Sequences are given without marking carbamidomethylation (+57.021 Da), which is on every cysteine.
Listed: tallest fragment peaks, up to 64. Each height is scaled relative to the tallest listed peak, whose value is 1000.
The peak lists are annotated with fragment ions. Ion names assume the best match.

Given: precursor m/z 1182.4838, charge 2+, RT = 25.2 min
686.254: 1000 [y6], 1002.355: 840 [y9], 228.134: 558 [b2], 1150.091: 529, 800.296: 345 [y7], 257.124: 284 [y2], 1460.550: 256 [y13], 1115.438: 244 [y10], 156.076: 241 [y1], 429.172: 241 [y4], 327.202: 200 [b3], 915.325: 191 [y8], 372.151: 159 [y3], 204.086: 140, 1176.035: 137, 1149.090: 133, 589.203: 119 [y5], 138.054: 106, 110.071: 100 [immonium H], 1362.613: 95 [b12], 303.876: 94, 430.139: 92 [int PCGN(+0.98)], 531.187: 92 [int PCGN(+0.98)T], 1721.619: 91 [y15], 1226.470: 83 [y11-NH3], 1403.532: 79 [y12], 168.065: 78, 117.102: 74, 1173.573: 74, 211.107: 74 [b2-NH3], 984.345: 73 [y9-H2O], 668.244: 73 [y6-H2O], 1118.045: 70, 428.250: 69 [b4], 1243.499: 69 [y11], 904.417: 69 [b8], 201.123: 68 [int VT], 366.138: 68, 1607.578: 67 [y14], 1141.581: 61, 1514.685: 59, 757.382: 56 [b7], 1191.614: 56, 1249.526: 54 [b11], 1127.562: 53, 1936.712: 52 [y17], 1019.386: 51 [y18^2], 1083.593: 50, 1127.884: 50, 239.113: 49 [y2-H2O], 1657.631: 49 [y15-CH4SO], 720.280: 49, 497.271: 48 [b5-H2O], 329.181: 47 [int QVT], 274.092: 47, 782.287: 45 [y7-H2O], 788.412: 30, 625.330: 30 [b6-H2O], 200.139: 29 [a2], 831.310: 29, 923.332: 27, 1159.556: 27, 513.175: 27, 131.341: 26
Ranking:
#1 VQVTSQNM(+15.99)GCQISDNPCGN(+0.98)TH (prob. 0.99)
PTMs: oxidation on M8 and deamidation on N19 | Monoisotopic mass: 2362.9576 Da | Error: -1.9 ppm | Backbone bonds with an ion: 18 of 20 | Species: Homo sapiens | Observed mass: 2362.953 Da | Residues whose order the peaks leave open: V1-Q2, S5-Q6

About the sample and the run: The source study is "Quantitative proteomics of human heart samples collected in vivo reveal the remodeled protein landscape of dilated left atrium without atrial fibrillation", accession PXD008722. The sample originates from Homo sapiens. Experimental condition: material: right atrium biopsy; clinical group: mitral valve regurgitation; fraction: 3. Proteins were cut into peptides with trypsin. Mass spectrometer Q Exactive, fragmentation HCD.